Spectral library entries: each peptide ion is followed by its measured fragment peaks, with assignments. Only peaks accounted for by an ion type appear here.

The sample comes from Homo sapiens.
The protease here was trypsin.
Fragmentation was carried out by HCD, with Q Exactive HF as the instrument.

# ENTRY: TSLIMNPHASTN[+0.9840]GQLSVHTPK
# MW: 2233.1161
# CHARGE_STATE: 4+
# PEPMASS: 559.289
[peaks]
161.092 → 0.64 [a2]
171.077 → 0.21 [b2-H2O]
189.088 → 0.65 [b2]
244.167 → 0.50 [y2]
261.156 → 1.00 [y7³⁺]
284.161 → 0.53 [b3-H2O]
299.172 → 0.38 [internal GQL]
345.216 → 0.31 [y3]
446.258 → 0.51 [y8-H2O²⁺]
493.256 → 0.22 [y14³⁺]
668.374 → 0.65 [y6]
739.369 → 0.41 [y14²⁺]
779.394 → 0.21 [y15-NH3²⁺]
781.464 → 0.30 [y7]
787.903 → 0.46 [y15²⁺]
910.451 → 0.40 [y17²⁺]
1081.567 → 0.20 [y10]
1269.667 → 0.21 [y12]
1340.694 → 0.27 [y13]
ID confidence: 95%